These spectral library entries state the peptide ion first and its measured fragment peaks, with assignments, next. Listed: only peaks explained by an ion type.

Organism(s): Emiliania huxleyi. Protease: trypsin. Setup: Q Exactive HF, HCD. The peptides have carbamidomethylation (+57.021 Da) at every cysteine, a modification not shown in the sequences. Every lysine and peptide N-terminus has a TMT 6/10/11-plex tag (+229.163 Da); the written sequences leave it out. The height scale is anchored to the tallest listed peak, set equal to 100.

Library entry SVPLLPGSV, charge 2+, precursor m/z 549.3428
117.066,2 int(GS-28);118.087,12 y1;145.061,14 int(GS);
155.082,85 int(PG);183.149,5 int(PL-28);187.108,74 y2-18;
205.119,39 y2;211.144,5 int(PL);224.103,16 int(PGS-18);
230.170,32 intact tag;242.114,65 int(PGS);244.129,18 y3-18;
262.140,8 y3;289.207,13 a1;317.202,72 b1;
341.182,23 y4-18;359.193,42 y4;388.276,38 a2;
398.260,15 b2-18;416.271,100 b2;485.329,2 a3;
495.314,3 b3-18;513.324,15 b3;598.413,31 a4;
626.408,67 b4;711.497,10 a5;739.492,11 b5
Chance of being right: 0.99